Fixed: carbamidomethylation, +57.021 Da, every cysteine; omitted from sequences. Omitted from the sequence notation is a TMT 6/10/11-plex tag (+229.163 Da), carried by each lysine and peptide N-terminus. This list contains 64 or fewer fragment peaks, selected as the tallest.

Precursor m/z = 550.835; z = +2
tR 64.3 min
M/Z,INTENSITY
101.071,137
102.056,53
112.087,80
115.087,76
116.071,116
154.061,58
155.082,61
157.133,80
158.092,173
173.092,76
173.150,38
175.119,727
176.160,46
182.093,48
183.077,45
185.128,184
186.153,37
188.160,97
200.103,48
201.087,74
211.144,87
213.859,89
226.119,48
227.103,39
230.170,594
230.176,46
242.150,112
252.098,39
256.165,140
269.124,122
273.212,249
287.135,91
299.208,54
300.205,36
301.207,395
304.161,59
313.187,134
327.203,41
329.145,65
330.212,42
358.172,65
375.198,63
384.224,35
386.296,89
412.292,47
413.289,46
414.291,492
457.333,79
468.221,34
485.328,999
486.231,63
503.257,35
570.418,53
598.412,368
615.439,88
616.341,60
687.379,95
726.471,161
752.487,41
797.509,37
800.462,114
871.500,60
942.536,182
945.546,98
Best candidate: ALALQAER, 99%
Calculated monoisotopic mass: 1099.6552 Da; Cleavages seen: 7 of 7; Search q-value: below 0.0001; Protein: Nuclear nucleic acid-binding protein C1D (Rrp47, Q9VXL4); Residues: 49-56; Observed mass: 1099.655 Da; Order taken from the database: none
Explained peaks:
m/z 101.071: Imm-Q
m/z 102.056: Imm-E
m/z 112.087: Imm-R-17
m/z 157.133: int. LA-28
m/z 158.092: y(1)-17
m/z 173.092: int. AE-28
m/z 175.119: y(1)
m/z 183.077: int. AE-18
m/z 185.128: int. LA
m/z 200.103: int. QA
m/z 201.087: int. AE
m/z 230.170: cleaved tag
m/z 242.150: int. LQ
m/z 273.212: a(1)
m/z 287.135: y(2)-17
m/z 301.207: b(1)
m/z 304.161: y(2)
m/z 313.187: int. ALQ
m/z 329.145: int. QAE
m/z 358.172: y(3)-17
m/z 375.198: y(3)
m/z 384.224: int. ALQA
m/z 386.296: a(2)
m/z 414.291: b(2)
m/z 457.333: a(3)
m/z 485.328: b(3)
m/z 486.231: y(4)-17
m/z 503.257: y(4)
m/z 570.418: a(4)
m/z 598.412: b(4)
m/z 616.341: y(5)
m/z 687.379: y(6)
m/z 726.471: b(5)
m/z 797.509: b(6)
m/z 800.462: y(7)

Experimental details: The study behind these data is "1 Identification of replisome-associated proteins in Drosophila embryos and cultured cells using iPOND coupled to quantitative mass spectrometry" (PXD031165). The biological source of the sample is Drosophila melanogaster. The peptides result from digestion with trypsin. Fragmentation was done with HCD.